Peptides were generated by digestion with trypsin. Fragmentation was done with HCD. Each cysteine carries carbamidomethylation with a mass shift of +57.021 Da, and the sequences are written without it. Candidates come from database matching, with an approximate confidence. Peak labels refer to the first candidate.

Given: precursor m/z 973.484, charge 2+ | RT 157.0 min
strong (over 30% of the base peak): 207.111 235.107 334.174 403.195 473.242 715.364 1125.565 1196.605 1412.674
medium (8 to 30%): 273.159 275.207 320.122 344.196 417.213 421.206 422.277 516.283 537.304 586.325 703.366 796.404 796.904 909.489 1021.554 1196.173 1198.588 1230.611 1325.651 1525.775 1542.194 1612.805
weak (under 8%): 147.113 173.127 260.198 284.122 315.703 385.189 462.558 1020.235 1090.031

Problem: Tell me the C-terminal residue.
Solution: K (lysine).

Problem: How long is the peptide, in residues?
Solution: It has 17 residues.

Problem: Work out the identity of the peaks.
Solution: {"y(1)": 147.113, "y(2)": 275.207, "y(3)": 422.277, "y(4)": 537.304, "y(7)": 909.489, "y(9)": 1125.565, "y(10)": 1196.605, "y(11)": 1325.651, "y(12)": 1412.674, "y(13)": 1525.775, "y(14)": 1612.805, "b(2)": 235.107, "b(3)": 334.174, "b(4)": 421.206, "b(4)-H2O": 403.195, "b(5)-H2O": 516.283, "a(2)": 207.111}

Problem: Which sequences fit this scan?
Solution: SFVSISEATDCLVDFKK
Reliability: firm

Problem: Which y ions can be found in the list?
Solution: y1, y2, y3, y4, y7, y9, y10, y11, y12, y13 and y14.

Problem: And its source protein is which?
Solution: BRCA1-A complex subunit RAP80 (UIMC1, Q96RL1), residues 681 to 697.

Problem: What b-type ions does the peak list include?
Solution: b2, b3 and b4.